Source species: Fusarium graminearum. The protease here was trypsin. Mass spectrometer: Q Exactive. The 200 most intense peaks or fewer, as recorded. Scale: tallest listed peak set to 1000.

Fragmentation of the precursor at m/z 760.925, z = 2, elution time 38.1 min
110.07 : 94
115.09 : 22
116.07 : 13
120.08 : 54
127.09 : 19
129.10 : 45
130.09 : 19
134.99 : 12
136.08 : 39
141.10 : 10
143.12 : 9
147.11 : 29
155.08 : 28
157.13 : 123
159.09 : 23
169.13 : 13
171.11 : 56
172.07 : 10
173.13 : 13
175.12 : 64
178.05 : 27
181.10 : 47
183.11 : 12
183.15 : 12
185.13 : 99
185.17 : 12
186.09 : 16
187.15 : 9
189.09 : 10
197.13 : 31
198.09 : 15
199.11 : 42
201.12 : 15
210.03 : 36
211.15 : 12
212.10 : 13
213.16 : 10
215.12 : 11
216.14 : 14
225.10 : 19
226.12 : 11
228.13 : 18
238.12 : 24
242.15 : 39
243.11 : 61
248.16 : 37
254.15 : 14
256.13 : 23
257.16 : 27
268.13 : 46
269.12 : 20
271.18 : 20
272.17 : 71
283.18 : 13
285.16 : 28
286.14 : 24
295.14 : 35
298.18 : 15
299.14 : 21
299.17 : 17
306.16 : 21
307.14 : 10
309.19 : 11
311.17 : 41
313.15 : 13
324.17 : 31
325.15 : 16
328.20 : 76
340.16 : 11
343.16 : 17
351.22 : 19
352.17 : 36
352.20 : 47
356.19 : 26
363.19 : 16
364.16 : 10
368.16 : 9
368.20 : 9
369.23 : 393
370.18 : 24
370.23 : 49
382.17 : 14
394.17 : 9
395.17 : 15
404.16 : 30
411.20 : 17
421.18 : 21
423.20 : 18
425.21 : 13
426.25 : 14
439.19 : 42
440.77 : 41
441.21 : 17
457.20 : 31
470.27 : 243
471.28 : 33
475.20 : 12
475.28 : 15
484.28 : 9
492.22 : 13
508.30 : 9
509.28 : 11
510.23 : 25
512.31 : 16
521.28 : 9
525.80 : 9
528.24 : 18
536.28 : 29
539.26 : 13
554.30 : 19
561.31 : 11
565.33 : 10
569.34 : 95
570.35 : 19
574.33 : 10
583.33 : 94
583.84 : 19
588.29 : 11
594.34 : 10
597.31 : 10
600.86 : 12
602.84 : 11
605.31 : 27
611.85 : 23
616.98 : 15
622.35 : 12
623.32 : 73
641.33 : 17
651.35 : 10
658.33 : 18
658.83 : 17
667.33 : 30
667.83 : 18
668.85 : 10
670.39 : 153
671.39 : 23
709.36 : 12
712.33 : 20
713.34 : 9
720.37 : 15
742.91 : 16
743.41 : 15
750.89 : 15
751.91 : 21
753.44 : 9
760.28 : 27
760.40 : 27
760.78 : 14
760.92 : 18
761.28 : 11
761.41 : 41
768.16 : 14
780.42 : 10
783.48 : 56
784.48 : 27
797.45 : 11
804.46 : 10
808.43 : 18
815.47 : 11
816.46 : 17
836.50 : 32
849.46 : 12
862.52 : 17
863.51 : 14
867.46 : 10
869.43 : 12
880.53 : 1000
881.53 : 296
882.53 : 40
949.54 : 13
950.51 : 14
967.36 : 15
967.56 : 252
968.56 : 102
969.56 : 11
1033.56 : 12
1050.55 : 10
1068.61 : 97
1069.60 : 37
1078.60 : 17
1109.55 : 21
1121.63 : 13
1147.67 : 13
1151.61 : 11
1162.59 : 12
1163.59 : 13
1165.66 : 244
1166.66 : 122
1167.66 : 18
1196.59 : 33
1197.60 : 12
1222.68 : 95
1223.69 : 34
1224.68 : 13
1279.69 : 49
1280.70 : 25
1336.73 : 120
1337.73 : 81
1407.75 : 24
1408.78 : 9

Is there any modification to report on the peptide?
No, none.

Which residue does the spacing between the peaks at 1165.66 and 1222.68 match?
gap=57.02; residue=glycine (G); residue mass=57.02

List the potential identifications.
{"LAGGGPTSPLTVTPPR": "99%"}

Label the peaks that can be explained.
175.12 [y1] | 272.17 [y2] | 369.23 [y3] | 470.27 [y4] | 569.34 [y5] | 670.39 [y6] | 783.48 [y7] | 880.53 [y8] | 440.77 [y8^2+] | 967.56 [y9] | 484.28 [y9^2+] | 1068.61 [y10] | 1165.66 [y11] | 583.33 [y11^2+] | 1222.68 [y12] | 611.85 [y12^2+] | 1336.73 [y14] | 185.13 [b2] | 242.15 [b3] | 299.17 [b4] | 356.19 [b5] | 554.30 [b7] | 641.33 [b8] | 351.22 [y3-H2O] | 352.20 [y3-NH3] | 862.52 [y8-H2O] | 863.51 [y8-NH3] | 949.54 [y9-H2O] | 475.28 [y9-H2O^2+] | 525.80 [y10-H2O^2+] | 574.33 [y11-H2O^2+] | 602.84 [y12-H2O^2+] | 536.28 [b7-H2O] | 623.32 [b8-H2O] | 720.37 [b9-H2O] | 1033.56 [b12-H2O] | 157.13 [a2] | 271.18 [a4] | 328.20 [a5] | 127.09 [internal-GP-CO] | 155.08 [internal-GP] | 171.11 [internal-PT-CO] | 172.07 [internal-GGG] | 173.13 [internal-TV-CO] | 181.10 [internal-PT-H2O] | 183.11 [internal-TV-H2O] | 183.15 [internal-PL-CO] | 186.09 [internal-AGG] | 189.09 [internal-TS] | 199.11 [internal-PT] | 201.12 [internal-TV] | 211.15 [internal-PL] | 212.10 [internal-GGP] | 238.12 [internal-GPT-H2O] | 243.11 [internal-AGGG] | 256.13 [internal-GPT] | 268.13 [internal-PTS-H2O] | 269.12 [internal-GGGP] | 286.14 [internal-PTS] | 298.18 [internal-SPL] | 313.15 [internal-GGPT] | 343.16 [internal-GPTS] | 512.31 [internal-PLTVT] | 370.23 [y3 isotope] | 471.28 [y4 isotope] | 570.35 [y5 isotope] | 671.39 [y6 isotope] | 784.48 [y7 isotope] | 881.53 [y8 isotope] | 882.53 [y8 2nd isotope] | 968.56 [y9 isotope] | 969.56 [y9 2nd isotope] | 1166.66 [y11 isotope] | 1167.66 [y11 2nd isotope] | 1223.69 [y12 isotope] | 1337.73 [y14 isotope]

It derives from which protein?
IST1 (FUG_LOCUS89359, A0A2H3HAJ7, Gibberella zeae), residues 227 to 242.